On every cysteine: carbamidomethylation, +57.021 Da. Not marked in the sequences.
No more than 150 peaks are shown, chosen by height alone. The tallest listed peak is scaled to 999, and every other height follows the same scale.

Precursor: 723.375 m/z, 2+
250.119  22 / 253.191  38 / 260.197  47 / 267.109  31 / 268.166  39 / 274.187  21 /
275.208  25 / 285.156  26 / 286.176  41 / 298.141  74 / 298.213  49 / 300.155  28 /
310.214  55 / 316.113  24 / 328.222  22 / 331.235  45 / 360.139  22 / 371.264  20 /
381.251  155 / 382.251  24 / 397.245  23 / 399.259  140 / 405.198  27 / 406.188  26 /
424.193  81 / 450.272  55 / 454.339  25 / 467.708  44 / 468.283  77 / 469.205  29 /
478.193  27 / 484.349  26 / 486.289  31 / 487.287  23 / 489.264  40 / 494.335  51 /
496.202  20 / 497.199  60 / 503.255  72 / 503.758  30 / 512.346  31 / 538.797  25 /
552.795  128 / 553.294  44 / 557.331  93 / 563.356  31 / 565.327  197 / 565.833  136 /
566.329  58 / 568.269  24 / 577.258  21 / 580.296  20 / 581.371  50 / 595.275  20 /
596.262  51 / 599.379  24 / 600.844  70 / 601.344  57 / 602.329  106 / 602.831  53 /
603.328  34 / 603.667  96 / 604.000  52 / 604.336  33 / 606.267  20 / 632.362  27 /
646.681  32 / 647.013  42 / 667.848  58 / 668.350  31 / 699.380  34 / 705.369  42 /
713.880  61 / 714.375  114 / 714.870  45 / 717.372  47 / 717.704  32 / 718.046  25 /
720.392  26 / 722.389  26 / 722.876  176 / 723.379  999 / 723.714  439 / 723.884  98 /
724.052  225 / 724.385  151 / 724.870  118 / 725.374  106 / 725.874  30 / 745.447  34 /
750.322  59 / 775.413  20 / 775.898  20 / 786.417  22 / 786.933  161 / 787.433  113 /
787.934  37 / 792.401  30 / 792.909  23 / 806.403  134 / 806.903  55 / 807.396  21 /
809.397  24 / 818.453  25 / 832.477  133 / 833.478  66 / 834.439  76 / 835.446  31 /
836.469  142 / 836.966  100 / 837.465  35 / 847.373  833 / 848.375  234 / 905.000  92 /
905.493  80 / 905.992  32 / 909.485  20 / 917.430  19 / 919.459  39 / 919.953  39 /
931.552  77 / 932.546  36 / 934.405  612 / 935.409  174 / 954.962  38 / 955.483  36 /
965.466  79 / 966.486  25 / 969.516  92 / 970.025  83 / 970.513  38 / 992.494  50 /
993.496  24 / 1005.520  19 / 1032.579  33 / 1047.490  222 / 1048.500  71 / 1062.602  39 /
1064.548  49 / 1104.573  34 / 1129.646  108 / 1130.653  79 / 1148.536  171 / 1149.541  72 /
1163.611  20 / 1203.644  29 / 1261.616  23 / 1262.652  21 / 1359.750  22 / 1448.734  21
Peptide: LALTLSPGSAECAR (99%)
Elemental formula: C60H104N18O21S; Calculated monoisotopic mass: 1444.7344 Da; Share of listed intensity explained: 42%; Bonds covered: 8 of 13; Protein: Tetratricopeptide repeat protein (MXAN_3218, Q1D7F6); Protein's organism: Myxococcus xanthus; Observed mass: 1444.735 Da; Termini: one end was not made by the enzyme
Fragment annotation:
* 268.17 = int(ALT-H2O)
* 286.18 = int(ALT)
* 298.21 = b3
* 310.21 = int(LTL-H2O)
* 328.22 = int(LTL)
* 371.26 = a4
* 381.25 = b4-H2O
* 382.25 = b4-H2O iso1
* 399.26 = b4
* 406.19 = y3
* 424.19 = y8²⁺
* 467.71 = y9²⁺
* 484.35 = a5
* 494.34 = b5-H2O
* 512.35 = b5
* 581.37 = b6-H2O
* 599.38 = b6
* 606.27 = y5
* 714.38 = parent-H2O²⁺
* 723.38 = parent²⁺
* 723.88 = parent²⁺ iso1
* 724.39 = parent²⁺ iso2
* 750.32 = y7
* 847.37 = y8
* 848.38 = y8 iso1
* 934.41 = y9
* 935.41 = y9 iso1
* 1047.49 = y10
* 1048.50 = y10 iso1
* 1148.54 = y11
* 1149.54 = y11 iso1
* 1261.62 = y12

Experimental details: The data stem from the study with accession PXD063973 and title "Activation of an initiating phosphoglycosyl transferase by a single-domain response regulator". organism=Myxococcus xanthus DK 1622. Conditions of this sample: strain: DK1622 background; material: cells. Cleaved with trypsin. The measurements used Orbitrap Exploris 480 as the mass spectrometer and HCD for fragmentation.